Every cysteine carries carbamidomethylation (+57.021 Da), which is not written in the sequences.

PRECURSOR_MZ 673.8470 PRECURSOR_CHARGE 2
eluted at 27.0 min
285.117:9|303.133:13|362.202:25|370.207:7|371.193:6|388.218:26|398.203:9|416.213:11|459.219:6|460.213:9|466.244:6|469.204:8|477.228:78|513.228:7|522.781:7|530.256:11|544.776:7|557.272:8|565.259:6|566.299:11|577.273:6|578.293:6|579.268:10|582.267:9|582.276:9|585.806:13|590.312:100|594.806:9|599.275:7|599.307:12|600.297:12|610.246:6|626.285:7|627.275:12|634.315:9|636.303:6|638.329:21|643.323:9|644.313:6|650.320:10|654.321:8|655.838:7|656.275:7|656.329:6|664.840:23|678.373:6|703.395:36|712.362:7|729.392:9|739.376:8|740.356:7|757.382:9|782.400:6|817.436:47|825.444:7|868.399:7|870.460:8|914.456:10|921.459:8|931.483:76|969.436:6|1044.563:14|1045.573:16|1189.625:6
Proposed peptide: ASGSLNNILDTNK
Confidence: confident
Lower-ranked matches: n/a
Mods: none; Error: -3.2 ppm; Matched intensity: 71%; Backbone bonds with an ion: 10 of 12; Measured neutral mass: 1345.679 Da
Assigned peaks:
285.117:9 "b4-H2O"|303.133:13 "b4"|362.202:25 "y3"|370.207:7 "none"|371.193:6 "none"|388.218:26 "a5"|398.203:9 "b5-H2O"|416.213:11 "b5"|459.219:6 "y4-H2O"|460.213:9 "none"|466.244:6 "y8 2+"|469.204:8 "none"|477.228:78 "y4"|513.228:7 "b6-NH3"|522.781:7 "y9 2+"|530.256:11 "b6"|544.776:7 "none"|557.272:8 "none"|565.259:6 "none"|566.299:11 "y10 2+"|577.273:6 "none"|578.293:6 "none"|579.268:10 "none"|582.267:9 "none"|582.276:9 "none"|585.806:13 "y11-H2O 2+"|590.312:100 "y5"|594.806:9 "y11 2+"|599.275:7 "none"|599.307:12 "none"|600.297:12 "none"|610.246:6 "none"|626.285:7 "b7-H2O"|627.275:12 "b7-NH3"|634.315:9 "none"|636.303:6 "none"|638.329:21 "y12 2+"|643.323:9 "none"|644.313:6 "none"|650.320:10 "none"|654.321:8 "none"|655.838:7 "none"|656.275:7 "none"|656.329:6 "none"|664.840:23 "p-H2O 2+"|678.373:6 "none"|703.395:36 "y6"|712.362:7 "none"|729.392:9 "none"|739.376:8 "b8-H2O"|740.356:7 "b8-NH3"|757.382:9 "b8"|782.400:6 "none"|817.436:47 "y7"|825.444:7 "none"|868.399:7 "none"|870.460:8 "b9"|914.456:10 "y8-NH3"|921.459:8 "none"|931.483:76 "y8"|969.436:6 "none"|1044.563:14 "y9"|1045.573:16 "y9 iso1"|1189.625:6 "none"

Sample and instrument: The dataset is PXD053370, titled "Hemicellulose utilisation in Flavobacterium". Biological source: Flavobacterium sp. F52. Conditions of this sample: strain: DSM2064 (UW101); material: whole cells; medium: minimal A medium with xyloglucan. The protease here was trypsin. Instrument: Orbitrap Fusion.